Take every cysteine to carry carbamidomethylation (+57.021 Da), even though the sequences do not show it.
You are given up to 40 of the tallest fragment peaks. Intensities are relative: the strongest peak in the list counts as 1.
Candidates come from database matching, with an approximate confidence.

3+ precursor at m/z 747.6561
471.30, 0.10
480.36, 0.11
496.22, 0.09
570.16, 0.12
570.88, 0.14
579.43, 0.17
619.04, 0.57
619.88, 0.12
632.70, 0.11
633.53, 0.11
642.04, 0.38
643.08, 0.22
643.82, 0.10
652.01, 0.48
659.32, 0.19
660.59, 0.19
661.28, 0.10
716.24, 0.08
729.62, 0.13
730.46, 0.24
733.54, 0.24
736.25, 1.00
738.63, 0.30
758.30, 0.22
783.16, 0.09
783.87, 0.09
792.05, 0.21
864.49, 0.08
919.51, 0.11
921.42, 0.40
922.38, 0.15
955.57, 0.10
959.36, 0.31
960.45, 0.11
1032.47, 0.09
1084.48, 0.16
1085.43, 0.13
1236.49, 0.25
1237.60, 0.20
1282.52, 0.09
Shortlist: {"CFQHGQSNPTYYVYYADK": 0.90}
Modified residues: only the fixed ones | Calculated mass: 2239.9633 Da | Observed mass: 2239.946 Da
Peak identities:
mz,ion
480.36,b8^2
496.22,y4
579.43,b10^2
642.04,y10^2
652.01,b11-18^2
659.32,y5
758.30,b6 or y6
792.05,b13^2
864.49,b14-18^2
921.42,y7
922.38,y7 M+1
959.36,b8
960.45,b8 M+1
1084.48,y8
1085.43,y8 M+1
1282.52,y10

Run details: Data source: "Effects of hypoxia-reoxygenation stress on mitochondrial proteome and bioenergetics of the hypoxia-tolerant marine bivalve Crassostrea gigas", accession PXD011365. The sample was sourced from Magallana gigas. Sample details: material: gill mitochondria; extract: phosphoprotein-enriched mitochondrial proteins. The protease used was trypsin. Low-resolution MS/MS; allow 0.5 m/z on fragment masses.